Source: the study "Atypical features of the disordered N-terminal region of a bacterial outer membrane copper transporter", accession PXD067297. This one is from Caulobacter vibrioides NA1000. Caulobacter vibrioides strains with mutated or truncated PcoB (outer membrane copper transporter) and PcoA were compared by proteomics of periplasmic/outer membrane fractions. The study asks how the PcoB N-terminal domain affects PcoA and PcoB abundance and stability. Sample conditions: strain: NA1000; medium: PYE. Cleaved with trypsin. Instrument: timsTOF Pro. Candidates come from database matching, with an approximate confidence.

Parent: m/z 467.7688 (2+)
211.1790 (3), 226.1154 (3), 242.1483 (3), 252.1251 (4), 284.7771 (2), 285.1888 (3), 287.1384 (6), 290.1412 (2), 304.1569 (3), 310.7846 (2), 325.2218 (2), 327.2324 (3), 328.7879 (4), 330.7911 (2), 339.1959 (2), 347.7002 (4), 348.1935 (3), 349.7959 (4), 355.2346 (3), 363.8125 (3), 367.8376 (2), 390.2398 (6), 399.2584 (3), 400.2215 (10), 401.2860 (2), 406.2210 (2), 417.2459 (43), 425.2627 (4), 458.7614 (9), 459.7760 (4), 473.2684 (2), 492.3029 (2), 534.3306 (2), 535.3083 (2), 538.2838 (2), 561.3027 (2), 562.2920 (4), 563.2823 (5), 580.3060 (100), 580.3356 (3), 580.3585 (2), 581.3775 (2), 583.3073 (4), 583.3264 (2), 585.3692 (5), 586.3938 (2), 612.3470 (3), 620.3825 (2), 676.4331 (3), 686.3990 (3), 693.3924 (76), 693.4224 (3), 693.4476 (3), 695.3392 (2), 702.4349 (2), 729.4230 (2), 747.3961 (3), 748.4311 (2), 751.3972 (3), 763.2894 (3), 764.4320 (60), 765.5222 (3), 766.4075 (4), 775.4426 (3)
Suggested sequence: GLALYLER, probability 99%
Mods: none; Formula: C43H71N11O12; Calculated monoisotopic mass: 933.5284 Da; Error: -5.7 ppm; Matched intensity: 72%; Bond coverage: 5 of 7; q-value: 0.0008; Organism: Caulobacter vibrioides; Cleavage: one end was not made by the enzyme; Stretches of unproven order: G1-L2, E7-R8
Assigned peaks: 304.1569 is y2 | 417.2459 is y3 | 580.3060 is y4 | 693.3924 is y5 | 764.4320 is y6 | 242.1483 is b3 | 355.2346 is b4 | 287.1384 is y2-NH3 | 400.2215 is y3-NH3 | 562.2920 is y4-H2O | 563.2823 is y4-NH3 | 747.3961 is y6-NH3 | 458.7614 is p-H2O 2+ | 348.1935 is int ALY | 390.2398 is int LYL